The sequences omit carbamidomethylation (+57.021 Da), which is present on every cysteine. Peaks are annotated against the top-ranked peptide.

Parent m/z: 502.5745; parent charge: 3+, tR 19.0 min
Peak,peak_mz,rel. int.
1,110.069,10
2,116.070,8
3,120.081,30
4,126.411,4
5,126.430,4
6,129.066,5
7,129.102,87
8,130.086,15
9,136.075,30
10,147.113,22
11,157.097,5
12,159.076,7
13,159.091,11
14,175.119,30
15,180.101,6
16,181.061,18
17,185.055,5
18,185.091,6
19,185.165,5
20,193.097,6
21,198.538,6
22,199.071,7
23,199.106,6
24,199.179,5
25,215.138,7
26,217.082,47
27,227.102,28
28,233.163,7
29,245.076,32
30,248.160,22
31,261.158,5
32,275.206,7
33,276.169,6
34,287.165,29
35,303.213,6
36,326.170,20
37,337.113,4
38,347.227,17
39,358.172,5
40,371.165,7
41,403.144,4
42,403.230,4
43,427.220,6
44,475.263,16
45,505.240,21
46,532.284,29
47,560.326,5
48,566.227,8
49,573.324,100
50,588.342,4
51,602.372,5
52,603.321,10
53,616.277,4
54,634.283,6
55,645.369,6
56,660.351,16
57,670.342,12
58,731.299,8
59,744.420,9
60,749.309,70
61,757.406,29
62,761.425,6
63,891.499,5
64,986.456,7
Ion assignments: y_1+ +K at 147.113, y_2+ +T at 248.160, y_3+ +V at 347.227, y_5+ +PE at 573.324, y_5++ at 287.165, y_6+ +S at 660.351, y_7+ +P at 757.406, b_2+ +DE at 245.076, b_5+ +FKN at 634.283, b_6+ +D at 749.309, y_1-H2O+ at 129.102, y_1-NH3+ at 130.086, y_2-NH3++ at 116.070, b_5-H2O+ at 616.277, b_6-H2O+ at 731.299, a_2+ at 217.082, internal PS-CO at 157.097, internal PS at 185.091, internal PE-CO at 199.106, internal PE at 227.102, internal FK at 276.169, internal PEV at 326.170, internal KND at 358.172, internal PEVT at 427.220, internal FKND at 505.240, Imm-F at 120.081
Rank 1: DEFKNDPSPEVTK (confidence 99%)
Formula: C65H100N16O25
Precursor mass error: -1.9 ppm
Protein's organism: Sordaria macrospora
Stretches of unproven order: D1-E2, F3-N5, P9-E10

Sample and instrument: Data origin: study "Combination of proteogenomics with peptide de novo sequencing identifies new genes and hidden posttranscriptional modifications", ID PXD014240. Origin (species): Sordaria macrospora. Sample conditions: strain: R19027 (wild type); genotype: wild type; genome: PRJNA391581; material: mycelium; time: 7 days; medium: BMM liquid medium; method: trypsin digestion, pH 8. Digestion enzyme: trypsin.